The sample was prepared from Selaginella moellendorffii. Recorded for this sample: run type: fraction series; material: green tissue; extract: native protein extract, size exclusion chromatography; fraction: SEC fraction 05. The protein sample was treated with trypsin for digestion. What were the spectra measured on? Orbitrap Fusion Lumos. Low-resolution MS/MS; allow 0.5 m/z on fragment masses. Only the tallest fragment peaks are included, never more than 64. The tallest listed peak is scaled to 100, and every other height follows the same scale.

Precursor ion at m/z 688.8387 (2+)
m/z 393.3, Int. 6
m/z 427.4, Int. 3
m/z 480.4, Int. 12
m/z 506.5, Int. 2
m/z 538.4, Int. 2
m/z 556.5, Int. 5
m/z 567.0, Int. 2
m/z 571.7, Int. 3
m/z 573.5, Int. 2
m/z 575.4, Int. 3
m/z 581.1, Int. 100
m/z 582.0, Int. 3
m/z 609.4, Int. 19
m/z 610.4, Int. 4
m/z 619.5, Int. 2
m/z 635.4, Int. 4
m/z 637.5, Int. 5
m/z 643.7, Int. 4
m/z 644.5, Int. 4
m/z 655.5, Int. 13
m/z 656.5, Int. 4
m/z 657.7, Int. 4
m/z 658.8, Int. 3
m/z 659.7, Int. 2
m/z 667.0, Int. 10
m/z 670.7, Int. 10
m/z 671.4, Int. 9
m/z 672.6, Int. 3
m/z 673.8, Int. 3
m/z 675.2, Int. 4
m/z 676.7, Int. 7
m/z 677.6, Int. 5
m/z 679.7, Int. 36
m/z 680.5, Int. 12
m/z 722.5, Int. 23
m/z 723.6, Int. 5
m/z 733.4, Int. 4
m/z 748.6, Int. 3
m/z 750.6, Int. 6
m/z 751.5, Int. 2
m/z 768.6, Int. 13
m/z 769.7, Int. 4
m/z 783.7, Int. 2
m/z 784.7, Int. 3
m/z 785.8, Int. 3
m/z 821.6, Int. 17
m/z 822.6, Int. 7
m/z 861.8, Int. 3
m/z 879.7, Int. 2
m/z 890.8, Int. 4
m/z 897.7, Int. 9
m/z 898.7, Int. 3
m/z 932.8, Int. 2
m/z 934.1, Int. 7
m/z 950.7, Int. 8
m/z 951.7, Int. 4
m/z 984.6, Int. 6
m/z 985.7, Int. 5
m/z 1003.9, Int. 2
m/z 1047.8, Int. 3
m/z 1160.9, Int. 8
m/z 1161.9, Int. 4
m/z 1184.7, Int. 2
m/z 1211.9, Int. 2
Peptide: DTPLEVLESW[Dioxidation]R
How sure: strong
Alternative assignments: -
Mods: dioxidation on W10
Theoretical neutral mass: 1375.6620 Da
Precursor mass error: +0.6 ppm
Intensity explained: 67%
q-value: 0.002
Protein match: Calcium-transporting ATPase (SELMODRAFT_266601, D8QTC3)
Position in protein: 24-34
Neutral mass: 1375.663 Da
Stretches of unproven order: D1-T2, P3-L4, W10-R11
Peak assignments: [(393.3, "y2"), (427.4, "b4"), (480.4, "y3"), (538.4, "b5-H2O"), (556.5, "b5"), (581.1, "y9++"), (609.4, "y4"), (610.4, "y4 isotope"), (637.5, "b6-H2O"), (655.5, "b6"), (656.5, "b6 isotope"), (679.7, "p-H2O++"), (722.5, "y5"), (723.6, "y5 isotope"), (750.6, "b7-H2O"), (751.5, "b7-H2O isotope"), (768.6, "b7"), (769.7, "b7 isotope"), (821.6, "y6"), (822.6, "y6 isotope"), (879.7, "b8-H2O"), (897.7, "b8"), (898.7, "b8 isotope"), (950.7, "y7"), (951.7, "y7 isotope"), (984.6, "b9"), (1184.7, "b10-H2O")]